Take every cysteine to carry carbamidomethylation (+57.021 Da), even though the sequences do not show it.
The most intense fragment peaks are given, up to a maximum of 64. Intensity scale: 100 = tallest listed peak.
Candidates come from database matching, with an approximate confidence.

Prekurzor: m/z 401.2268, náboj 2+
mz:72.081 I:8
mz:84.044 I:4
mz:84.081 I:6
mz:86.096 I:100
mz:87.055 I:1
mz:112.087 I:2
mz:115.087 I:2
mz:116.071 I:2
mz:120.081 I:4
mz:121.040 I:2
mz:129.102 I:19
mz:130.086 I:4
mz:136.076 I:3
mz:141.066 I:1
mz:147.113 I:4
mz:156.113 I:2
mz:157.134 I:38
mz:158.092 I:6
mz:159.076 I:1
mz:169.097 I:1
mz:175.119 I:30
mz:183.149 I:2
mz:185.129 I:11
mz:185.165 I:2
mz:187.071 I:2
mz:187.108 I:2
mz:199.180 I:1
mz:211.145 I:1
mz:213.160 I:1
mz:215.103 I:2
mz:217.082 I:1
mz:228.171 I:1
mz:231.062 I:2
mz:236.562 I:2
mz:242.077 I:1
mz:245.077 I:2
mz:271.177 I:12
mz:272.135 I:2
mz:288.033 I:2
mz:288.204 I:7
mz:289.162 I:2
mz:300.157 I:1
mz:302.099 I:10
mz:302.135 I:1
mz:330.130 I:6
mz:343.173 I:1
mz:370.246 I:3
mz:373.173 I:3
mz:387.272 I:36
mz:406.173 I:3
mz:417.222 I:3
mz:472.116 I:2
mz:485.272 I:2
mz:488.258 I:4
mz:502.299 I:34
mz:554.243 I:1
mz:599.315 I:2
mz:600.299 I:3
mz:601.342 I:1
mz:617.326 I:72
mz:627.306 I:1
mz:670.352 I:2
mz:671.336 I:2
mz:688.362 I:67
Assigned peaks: 175.119 [y1 +R], 288.204 [y2 +L], 387.272 [y3 +V], 502.299 [y4 +D], 617.326 [y5 +D], 688.362 [y6 +A], 185.129 [b2 +LA], 300.157 [b3 +D], 158.092 [y1-17], 271.177 [y2-17], 370.246 [y3-17], 485.272 [y4-17], 599.315 [y5-18], 600.299 [y5-17], 670.352 [y6-18], 671.336 [y6-17], 157.134 [a2], 159.076 [int(AD-28)], 185.165 [int(VL-28)], 187.071 [int(AD)], 187.108 [int(DV-28)], 213.160 [int(VL)], 215.103 [int(DV)], 231.062 [int(DD)], 302.099 [int(ADD)], 330.130 [int(DDV)], 72.081 [immonium V], 86.096 [immonium L/I], 112.087 [immonium R-17]
First choice: LADDVLR
Estimated probability: 99%
Mods: none
Error: -0.2 ppm
Matched intensity: 83%
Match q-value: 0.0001
Order not shown by the fragments: none

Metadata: Organism of origin: Lathyrus oleraceus. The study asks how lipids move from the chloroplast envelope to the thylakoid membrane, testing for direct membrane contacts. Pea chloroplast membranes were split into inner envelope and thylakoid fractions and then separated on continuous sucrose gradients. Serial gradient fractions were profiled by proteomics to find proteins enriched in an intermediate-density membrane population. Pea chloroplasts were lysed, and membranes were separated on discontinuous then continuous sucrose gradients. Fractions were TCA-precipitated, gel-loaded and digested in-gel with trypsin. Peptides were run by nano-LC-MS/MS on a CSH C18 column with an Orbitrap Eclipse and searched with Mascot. Conditions of this sample: material: chloroplast membrane fraction; extract: sucrose gradient membrane fraction, in-gel tryptic digest. Digestion: trypsin. Instrument used: Orbitrap Eclipse.